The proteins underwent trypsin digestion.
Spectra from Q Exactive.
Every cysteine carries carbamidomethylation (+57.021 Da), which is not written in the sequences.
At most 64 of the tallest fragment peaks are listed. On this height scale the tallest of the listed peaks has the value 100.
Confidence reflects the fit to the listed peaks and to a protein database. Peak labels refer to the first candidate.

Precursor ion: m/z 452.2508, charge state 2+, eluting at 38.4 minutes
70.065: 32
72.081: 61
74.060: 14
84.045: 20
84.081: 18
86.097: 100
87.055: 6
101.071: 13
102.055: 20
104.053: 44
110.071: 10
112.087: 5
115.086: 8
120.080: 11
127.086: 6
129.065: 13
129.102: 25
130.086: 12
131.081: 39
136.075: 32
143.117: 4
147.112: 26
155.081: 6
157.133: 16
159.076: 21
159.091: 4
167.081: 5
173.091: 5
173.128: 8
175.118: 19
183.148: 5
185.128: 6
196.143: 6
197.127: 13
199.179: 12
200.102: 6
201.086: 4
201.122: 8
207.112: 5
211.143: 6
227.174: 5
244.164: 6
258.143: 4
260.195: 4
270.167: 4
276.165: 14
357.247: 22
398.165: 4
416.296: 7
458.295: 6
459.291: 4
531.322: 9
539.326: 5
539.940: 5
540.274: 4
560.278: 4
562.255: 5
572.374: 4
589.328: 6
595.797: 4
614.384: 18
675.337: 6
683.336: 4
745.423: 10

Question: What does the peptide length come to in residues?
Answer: 9 amino acid residues.

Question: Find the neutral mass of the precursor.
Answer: 902.487 Da, obtained as 2 × (m/z − 1.00728).

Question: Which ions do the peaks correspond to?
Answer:
147.112: y1
260.195: y2
357.247: y3
458.295: y4
614.384: y6
745.423: y7
159.076: b2
129.102: y1-H2O
130.086: y1-NH3
131.081: a2
173.128: VT-CO internal
183.148: PL-CO internal
201.122: VT internal
211.143: PL internal
258.143: GVT internal
70.065: P immonium
72.081: V immonium
74.060: T immonium
84.081: K-NH3 immonium
86.097: L/I immonium
104.053: M immonium

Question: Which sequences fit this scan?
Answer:
- SAMGVTPLK (0.99)

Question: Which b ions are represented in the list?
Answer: b2.